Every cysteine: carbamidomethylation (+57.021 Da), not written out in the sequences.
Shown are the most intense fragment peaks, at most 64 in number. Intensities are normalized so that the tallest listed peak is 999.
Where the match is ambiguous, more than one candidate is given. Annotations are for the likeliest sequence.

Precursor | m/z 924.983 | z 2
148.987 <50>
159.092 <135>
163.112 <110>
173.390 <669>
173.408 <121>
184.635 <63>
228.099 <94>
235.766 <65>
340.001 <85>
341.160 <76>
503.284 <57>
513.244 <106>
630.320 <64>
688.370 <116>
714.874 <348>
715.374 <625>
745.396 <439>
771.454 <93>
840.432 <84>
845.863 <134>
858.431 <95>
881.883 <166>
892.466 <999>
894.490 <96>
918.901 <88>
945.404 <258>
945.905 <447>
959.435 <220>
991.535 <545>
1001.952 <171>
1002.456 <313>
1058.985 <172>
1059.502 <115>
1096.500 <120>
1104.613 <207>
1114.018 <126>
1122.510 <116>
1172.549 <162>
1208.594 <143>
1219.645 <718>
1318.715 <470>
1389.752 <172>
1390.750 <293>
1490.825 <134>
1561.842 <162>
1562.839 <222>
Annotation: y8 892.466; y11 1219.645; y9 991.535; y12 1318.715; y7 745.396; y15 iso1 1562.839; y10 1104.613; y13 1389.752; y15 1561.842; Imm-W 159.092; y14 1490.825; y6 688.370; b5-H2O 513.244; b8 858.431; b8-H2O 840.432; b3-H2O 341.160; b6 630.320; y4 503.284
Possible sequences:
1. WTATAVDLVFGANSQLR, very high, 99%
Theoretical neutral mass: 1847.9530 Da
Matched intensity: 47%
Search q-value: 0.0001
Source protein: Catalase-peroxidase (katG, A0A0D8FQQ1)
Taxon: Ferrimicrobium acidiphilum
Residues the ladder does not order: W1-T2, A12-N13, S14-R17

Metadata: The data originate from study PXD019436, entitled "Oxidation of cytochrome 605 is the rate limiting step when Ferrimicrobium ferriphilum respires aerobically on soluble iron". The sample was prepared from Ferrimicrobium acidiphilum DSM 19497. Conditions of this sample: run type: fraction series; strain: DSM 19497; material: cells; fraction: basic reverse phase fraction 06. Digested with trypsin. Tandem mass spectra were obtained on Orbitrap Fusion by means of HCD fragmentation.